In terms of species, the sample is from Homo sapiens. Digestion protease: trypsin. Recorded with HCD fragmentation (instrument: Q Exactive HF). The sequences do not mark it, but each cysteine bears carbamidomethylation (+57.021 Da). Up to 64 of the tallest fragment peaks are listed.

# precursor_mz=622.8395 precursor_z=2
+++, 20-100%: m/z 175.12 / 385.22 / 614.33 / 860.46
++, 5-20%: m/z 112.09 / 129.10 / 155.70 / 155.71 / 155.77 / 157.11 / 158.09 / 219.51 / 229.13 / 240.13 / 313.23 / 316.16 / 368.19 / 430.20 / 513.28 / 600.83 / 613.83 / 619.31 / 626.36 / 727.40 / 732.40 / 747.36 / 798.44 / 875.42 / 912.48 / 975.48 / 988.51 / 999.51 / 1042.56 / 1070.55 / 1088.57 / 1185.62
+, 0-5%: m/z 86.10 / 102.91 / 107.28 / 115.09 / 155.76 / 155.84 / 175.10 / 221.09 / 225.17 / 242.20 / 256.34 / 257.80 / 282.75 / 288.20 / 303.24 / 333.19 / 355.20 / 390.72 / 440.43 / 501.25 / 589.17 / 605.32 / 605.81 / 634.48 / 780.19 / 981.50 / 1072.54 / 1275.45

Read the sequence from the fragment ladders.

Taking the precursor at m/z 622.8395 with its charge of 2+, we get a neutral mass of 1243.664 Da.

In the y series, reading runs from the C-terminus and begins at water plus a proton (19.018):
y1 175.12: +156.10 = R
y3 333.19: +158.07 = a gap that fits A + S, or G + T (order open)
y(n) 619.31: +286.12 = unidentified residues
y(n) 732.40: +113.09 = L/I
y(n) 860.46: +128.06 = Q
y(n) 975.48: +115.02 = D
y(n) 1088.57: +113.09 = L/I
The last y ion falls 156.10 short of MH+, which corresponds to R

The b-ion series, read from the N-terminus, with a start of 1.007 (one proton):
b(n) 385.22: +384.21 = unidentified residues
b(n) 513.28: +128.06 = Q
b(n) 626.36: +113.08 = L/I
b(n) 727.40: +101.04 = T
b(n) 798.44: +71.04 = A
b(n) 912.48: +114.04 = N
b(n) 999.51: +87.03 = S
b(n) 1070.55: +71.04 = A
Beyond the last b ion, up to the whole peptide (MH+, less water): 156.11 = R

The assignment is RLDQLTANSAR, and calculation gives its mass as 1243.663 Da. Telling L from I takes more than these masses.

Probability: 0.99
Fragment matches: 614.33 is parent-NH3^2, 385.22 is b(3), 175.12 is y(1), 860.46 is y(8), 975.48 is y(9), 1070.55 is b(10), 157.11 is y(1)-H2O, 1088.57 is y(10), 158.09 is y(1)-NH3, 912.48 is b(8), 112.09 is R-NH3 immonium, 229.13 is y(2)-NH3, 626.36 is b(5), 368.19 is b(3)-NH3, 732.40 is y(7), 798.44 is b(7), 316.16 is y(3)-NH3, 613.83 is parent-H2O^2, 999.51 is b(9), 727.40 is b(6), 1042.56 is a(10), 430.20 is y(4)-NH3, 513.28 is b(4), 619.31 is y(6), 981.50 is b(9)-H2O, 86.10 is L/I immonium, 501.25 is y(5)-NH3, 333.19 is y(3), 355.20 is b(6)-H2O^2, 390.72 is b(7)-H2O^2, 242.20 is a(2)